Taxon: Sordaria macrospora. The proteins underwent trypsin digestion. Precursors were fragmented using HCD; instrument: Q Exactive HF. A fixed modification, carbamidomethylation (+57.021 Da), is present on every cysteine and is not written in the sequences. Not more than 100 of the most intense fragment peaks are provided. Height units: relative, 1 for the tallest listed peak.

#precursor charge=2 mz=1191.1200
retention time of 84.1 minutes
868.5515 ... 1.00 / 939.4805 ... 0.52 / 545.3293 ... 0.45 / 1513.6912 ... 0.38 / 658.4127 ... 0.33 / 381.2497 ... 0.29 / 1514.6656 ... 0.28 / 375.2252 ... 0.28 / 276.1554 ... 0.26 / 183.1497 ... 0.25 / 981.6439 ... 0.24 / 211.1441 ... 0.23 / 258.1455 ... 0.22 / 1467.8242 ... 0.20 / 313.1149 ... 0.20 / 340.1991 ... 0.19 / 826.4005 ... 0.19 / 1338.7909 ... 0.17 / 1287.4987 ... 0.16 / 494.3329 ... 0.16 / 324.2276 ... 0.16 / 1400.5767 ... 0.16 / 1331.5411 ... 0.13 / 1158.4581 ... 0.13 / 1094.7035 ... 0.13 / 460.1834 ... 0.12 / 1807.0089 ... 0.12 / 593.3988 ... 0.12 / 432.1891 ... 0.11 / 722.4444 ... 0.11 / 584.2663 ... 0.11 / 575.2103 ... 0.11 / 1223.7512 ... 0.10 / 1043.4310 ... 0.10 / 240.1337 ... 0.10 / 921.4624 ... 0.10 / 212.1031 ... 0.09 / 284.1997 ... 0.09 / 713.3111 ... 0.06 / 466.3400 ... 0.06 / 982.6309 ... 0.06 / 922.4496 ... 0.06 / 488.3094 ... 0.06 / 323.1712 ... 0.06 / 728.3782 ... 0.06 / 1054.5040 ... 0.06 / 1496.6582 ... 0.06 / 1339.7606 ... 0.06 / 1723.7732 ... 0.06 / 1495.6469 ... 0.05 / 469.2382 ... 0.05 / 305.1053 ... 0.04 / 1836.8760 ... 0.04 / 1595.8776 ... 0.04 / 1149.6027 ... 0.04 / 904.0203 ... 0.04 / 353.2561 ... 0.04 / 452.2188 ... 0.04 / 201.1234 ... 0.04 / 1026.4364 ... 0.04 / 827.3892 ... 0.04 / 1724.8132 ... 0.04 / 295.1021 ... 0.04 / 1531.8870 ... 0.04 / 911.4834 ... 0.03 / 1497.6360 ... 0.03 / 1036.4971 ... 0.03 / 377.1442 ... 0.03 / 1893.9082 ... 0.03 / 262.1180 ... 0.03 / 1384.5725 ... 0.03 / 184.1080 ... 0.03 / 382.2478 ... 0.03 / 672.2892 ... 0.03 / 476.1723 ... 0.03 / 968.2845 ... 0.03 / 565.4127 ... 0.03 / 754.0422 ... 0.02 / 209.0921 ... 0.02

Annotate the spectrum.
183.1497 -> internal LP-CO, 184.1080 -> internal PN-CO, 211.1441 -> internal LP, 212.1031 -> internal PN, 258.1455 -> y2-H2O, 262.1180 -> internal NF, 276.1554 -> y2, 295.1021 -> b3-H2O, 313.1149 -> b3, 324.2276 -> internal LLP, 340.1991 -> internal PNK, 375.2252 -> y3, 377.1442 -> internal NFD, 381.2497 -> internal PILG, 432.1891 -> a4, 460.1834 -> b4, 469.2382 -> internal PNKE, 488.3094 -> y4, 494.3329 -> internal PILGL, 545.3293 -> y5, 575.2103 -> b5, 584.2663 -> internal PNKED, 593.3988 -> internal PILGLV, 658.4127 -> y6, 713.3111 -> internal PNKEDE, 868.5515 -> y8, 904.0203 -> y16++, 981.6439 -> y9, 1026.4364 -> b9-NH3, 1043.4310 -> b9, 1094.7035 -> y10, 1158.4581 -> b10, 1223.7512 -> y11, 1287.4987 -> b11, 1338.7909 -> y12, 1400.5767 -> b12, 1467.8242 -> y13, 1495.6469 -> b13-H2O, 1496.6582 -> b13-NH3, 1513.6912 -> b13, 1807.0089 -> y16, 1836.8760 -> b16, 1893.9082 -> b17

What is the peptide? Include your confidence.
[Gln->pyro-Glu]-QSNFDPNKEDELLPILGLVEK (0.99)